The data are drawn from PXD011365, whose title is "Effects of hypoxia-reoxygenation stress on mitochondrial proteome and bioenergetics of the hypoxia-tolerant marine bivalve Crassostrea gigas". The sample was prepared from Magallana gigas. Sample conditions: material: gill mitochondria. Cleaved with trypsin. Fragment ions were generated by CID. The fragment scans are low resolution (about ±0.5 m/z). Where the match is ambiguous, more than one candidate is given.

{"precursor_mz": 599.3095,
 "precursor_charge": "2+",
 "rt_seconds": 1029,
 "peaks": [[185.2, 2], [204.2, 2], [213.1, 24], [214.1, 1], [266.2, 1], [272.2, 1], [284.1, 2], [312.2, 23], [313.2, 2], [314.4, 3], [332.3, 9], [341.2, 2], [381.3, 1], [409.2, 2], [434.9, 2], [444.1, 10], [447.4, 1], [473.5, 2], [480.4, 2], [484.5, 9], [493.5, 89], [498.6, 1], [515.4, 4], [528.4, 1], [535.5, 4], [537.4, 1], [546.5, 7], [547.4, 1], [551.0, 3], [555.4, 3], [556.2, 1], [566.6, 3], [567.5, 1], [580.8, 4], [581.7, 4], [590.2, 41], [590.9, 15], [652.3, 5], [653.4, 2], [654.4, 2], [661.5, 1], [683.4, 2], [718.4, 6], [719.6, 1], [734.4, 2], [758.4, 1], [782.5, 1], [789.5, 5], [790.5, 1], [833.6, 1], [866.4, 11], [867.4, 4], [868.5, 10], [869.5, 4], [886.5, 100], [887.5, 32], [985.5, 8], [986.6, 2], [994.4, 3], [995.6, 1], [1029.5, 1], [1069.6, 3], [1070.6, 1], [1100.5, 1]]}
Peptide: PDVPAGDVDKGK
Probability correct: 0.99
Also possible: none
PTMs: none | Elemental formula: C51H84N14O19 | Calculated mass: 1196.6037 Da | Cleavages seen: 8 of 11 | Stretches of unproven order: G6-D7, V8-D9, G11-K12
Interpreted peaks: 886.5 y9, 493.5 y10^2+, 590.2 precursor-H2O^2+, 887.5 y9 isotope, 213.1 b2, 312.2 b3, 866.4 b9, 868.5 y9-H2O, 444.1 y9^2+, 484.5 y10-H2O^2+, 332.3 y3, 985.5 y10, 546.5 y5, 718.4 y7, 789.5 y8, 652.3 b7, 867.4 b9 isotope, 551.0 y11^2+, 994.4 b10, 314.4 y3-H2O, 986.6 y10 isotope, 185.2 a2, 204.2 y2, 653.4 b7 isotope, 547.4 y5 isotope, 719.6 y7 isotope, 790.5 y8 isotope, 995.6 b10 isotope